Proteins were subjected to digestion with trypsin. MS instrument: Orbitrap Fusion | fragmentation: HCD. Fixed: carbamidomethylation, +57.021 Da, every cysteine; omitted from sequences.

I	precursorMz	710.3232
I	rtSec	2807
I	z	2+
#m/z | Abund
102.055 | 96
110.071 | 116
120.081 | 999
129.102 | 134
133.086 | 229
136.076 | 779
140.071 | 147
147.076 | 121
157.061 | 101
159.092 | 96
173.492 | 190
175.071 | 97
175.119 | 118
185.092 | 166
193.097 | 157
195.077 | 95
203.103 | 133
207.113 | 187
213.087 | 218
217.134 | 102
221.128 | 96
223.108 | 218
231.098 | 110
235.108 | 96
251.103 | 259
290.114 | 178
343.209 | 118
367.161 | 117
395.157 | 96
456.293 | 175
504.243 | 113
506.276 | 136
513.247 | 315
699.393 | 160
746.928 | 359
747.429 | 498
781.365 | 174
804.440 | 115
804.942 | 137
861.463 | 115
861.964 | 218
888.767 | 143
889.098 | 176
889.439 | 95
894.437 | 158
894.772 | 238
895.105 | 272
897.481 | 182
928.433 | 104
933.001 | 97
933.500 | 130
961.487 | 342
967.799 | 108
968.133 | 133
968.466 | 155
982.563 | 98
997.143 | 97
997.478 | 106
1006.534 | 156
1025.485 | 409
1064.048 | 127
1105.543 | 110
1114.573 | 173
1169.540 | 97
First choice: YSGSPFGW[+31.9898]M[+15.9949]IAR
Confidence: 85%
Formula: C64H90N16O19S
Calculated mass: 1418.6289 Da
Matched intensity: 39%
Cleavages seen: 6 of 11
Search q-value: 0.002
Explained peaks:
120.081	F immonium
136.076	Y immonium
159.092	W immonium
175.119	y1
223.108	a2
251.103	b2
290.114	b3-H2O
367.161	a4
395.157	b4
506.276	y4
513.247	y8++
781.365	y6
928.433	y7
961.487	y8-CH4SO
1025.485	y8
1105.543	y10-CH4SO
1169.540	y10